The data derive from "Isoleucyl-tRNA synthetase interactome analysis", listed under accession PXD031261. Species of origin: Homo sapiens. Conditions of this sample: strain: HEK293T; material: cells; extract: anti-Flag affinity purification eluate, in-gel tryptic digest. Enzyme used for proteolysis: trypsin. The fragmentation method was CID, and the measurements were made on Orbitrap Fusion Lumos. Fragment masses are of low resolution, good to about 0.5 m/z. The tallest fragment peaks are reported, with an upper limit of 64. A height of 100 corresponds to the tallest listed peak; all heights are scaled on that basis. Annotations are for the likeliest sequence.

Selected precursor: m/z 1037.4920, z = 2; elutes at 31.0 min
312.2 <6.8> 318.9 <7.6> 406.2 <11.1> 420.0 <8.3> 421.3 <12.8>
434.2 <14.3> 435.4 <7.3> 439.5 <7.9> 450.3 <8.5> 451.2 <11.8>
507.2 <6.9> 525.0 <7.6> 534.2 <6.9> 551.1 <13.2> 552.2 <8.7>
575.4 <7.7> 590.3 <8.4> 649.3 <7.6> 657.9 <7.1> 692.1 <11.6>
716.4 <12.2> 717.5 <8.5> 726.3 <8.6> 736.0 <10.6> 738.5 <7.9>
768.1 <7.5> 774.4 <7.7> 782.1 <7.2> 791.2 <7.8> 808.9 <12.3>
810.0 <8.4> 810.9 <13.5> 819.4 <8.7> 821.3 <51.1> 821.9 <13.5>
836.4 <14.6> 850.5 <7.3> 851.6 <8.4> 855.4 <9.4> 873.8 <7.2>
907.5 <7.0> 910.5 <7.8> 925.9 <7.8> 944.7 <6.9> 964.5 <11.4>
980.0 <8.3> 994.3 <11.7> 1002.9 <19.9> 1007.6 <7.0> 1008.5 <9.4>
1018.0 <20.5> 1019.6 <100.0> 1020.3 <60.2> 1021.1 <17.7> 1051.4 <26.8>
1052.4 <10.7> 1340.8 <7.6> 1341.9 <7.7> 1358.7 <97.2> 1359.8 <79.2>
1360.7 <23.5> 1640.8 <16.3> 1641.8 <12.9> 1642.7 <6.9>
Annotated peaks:
y13	1358.7
y13 M+1	1359.8
y16++	821.3
y10	1051.4
y16	1640.8
y8	836.4
b3	434.2
y16 M+1	1641.8
b6	716.4
y9	964.5
a3	406.2
y10 M+1	1052.4
y8-NH3	819.4
b8	910.5
y13-H2O M+1	1341.9
y13-H2O	1340.8
Possible peptides:
  (+27.99)-EYIPGQPPLSQSSDSSPTR	tentative, 40%
Observed mass: 2072.969 Da